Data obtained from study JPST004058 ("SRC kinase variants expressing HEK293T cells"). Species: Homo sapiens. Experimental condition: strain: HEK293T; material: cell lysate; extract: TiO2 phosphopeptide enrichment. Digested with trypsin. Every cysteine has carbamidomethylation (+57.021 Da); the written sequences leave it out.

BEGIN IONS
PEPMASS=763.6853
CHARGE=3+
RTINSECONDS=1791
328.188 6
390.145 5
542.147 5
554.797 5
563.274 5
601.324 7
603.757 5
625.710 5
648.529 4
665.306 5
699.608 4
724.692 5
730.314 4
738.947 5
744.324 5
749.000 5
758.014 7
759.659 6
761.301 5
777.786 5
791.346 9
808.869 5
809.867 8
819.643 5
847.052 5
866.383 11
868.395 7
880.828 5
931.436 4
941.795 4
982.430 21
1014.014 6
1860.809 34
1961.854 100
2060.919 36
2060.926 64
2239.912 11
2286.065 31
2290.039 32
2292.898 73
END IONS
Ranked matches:
#1 DLVTEDTGVRNEAQEEIY[Phospho]K (90%)
Explained intensity: 37%
Bond coverage: 8 of 18
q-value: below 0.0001
From protein: Nucleolar GTP-binding protein 2 (GNL2, Q13823)
Position in protein: 181-199
Organism: Homo sapiens
Precursor neutral mass: 2288.034 Da
Stretches of unproven order: D1-L2, T7-E12, A13-Q14, E15-I17, Y18-K19
Labelled peaks: y16 at 1961.85, y17 at 2060.92, y15 at 1860.81, y14^2 at 866.38, prec-NH3^3 at 758.01, b3 at 328.19, y13^2 at 808.87, y5 at 761.30, b12^2 at 665.31, y2 at 390.15